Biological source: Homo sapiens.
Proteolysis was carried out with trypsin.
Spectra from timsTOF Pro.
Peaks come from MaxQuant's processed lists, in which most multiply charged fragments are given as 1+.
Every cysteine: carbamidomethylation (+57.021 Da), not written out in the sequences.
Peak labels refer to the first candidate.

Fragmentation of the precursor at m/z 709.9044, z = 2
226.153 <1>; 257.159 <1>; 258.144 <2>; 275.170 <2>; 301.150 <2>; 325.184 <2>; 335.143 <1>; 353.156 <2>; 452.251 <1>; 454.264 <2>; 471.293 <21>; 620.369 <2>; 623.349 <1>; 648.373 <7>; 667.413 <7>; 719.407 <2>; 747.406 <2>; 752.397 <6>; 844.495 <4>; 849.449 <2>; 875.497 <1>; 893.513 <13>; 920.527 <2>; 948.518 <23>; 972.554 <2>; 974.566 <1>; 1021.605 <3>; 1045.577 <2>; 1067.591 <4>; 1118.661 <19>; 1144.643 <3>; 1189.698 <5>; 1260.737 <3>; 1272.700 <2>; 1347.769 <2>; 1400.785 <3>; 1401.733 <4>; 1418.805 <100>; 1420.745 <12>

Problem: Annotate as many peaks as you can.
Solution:
m/z 1418.805: prec
m/z 948.518: b(10)
m/z 471.293: y(4)
m/z 1118.661: y(10)
m/z 893.513: y(8)
m/z 648.373: internal-PKPEPV
m/z 667.413: y(6)
m/z 752.397: b(8)
m/z 1189.698: y(11)
m/z 1144.643: b(12)
m/z 1021.605: y(9)
m/z 1260.737: y(12)
m/z 920.527: a(10)
m/z 849.449: b(9)
m/z 275.170: y(2)
m/z 1045.577: b(11)
m/z 1347.769: y(13)
m/z 258.144: y(2)-NH3
m/z 454.264: y(4)-NH3
m/z 1272.700: b(13)
m/z 301.150: b(4)
m/z 452.251: internal-PKPE
m/z 875.497: y(8)-H2O
m/z 623.349: b(7)

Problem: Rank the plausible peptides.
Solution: ASAAPKPEPVPVQK
P(correct): 0.99
Competing matches: n/a

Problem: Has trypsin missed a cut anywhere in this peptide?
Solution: None.

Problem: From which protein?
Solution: PDZ and LIM domain protein 5 (PDLIM5, Q96HC4), residues 84 to 97.